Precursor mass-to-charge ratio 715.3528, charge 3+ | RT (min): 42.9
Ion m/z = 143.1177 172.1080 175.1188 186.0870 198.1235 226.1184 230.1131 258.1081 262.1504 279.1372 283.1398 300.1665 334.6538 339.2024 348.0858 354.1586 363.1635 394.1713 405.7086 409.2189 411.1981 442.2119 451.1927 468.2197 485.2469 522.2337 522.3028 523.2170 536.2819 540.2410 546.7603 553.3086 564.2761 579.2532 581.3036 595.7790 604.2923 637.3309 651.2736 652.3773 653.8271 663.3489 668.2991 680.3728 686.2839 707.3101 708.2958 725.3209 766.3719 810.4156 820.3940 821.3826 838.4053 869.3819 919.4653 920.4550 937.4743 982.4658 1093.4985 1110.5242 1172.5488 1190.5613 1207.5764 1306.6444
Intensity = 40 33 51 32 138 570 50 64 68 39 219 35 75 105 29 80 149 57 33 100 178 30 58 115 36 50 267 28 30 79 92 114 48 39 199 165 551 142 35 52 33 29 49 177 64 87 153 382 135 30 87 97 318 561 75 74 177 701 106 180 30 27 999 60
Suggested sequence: QEPGQQGIVPQLCEDLFSR
Assignment confidence: very high, 99%
Modifications: none; Chemical formula: C92H146N26O31S; Precursor error: -0.1 ppm; Matched intensity: 88%; Protein match: Kinesin-like protein KIF1C (KIF1C, O43896); Location: 111-129; Species: Homo sapiens; Precursor neutral mass: 2143.037 Da
Identified fragments: y1 175.1188; y2 262.1504; y3 409.2189; y4 522.3028; y5 637.3309; y6 766.3719; y7 869.3819; y8 982.4658; y9 1110.5242; y10 1207.5764; y10^2 604.2923; y11 1306.6444; y11^2 653.8271; b2 258.1081; b5 540.2410; b6 668.2991; b7 725.3209; b8 838.4053; b9 937.4743; y9-NH3 1093.4985; y9-H2O^2 546.7603; y10-NH3 1190.5613; y10-NH3^2 595.7790; b4-H2O 394.1713; b5-H2O 522.2337; b5-NH3 523.2170; b6-NH3 651.2736; b7-H2O 707.3101; b7-NH3 708.2958; b8-H2O 820.3940; b8-NH3 821.3826; b9-H2O 919.4653; b9-NH3 920.4550; a2 230.1131; a8 810.4156; GQ internal 186.0870; PQ-CO internal 198.1235; PQ internal 226.1184; PGQ internal 283.1398; PQL internal 339.2024; CED internal 348.0858; PGQQ internal 411.1981; PQLC internal 442.2119; PGQQG internal 468.2197; PGQQGI internal 581.3036; PQLCED internal 686.2839

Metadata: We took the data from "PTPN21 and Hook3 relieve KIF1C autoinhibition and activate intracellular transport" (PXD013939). The sample was obtained from Homo sapiens. Recorded for this sample: material: purified recombinant KIF1C-GFP; treatment: none (KIF1C alone); salt: 150 mM NaCl. Enzyme used for proteolysis: trypsin. Acquisition instrument: Orbitrap Fusion.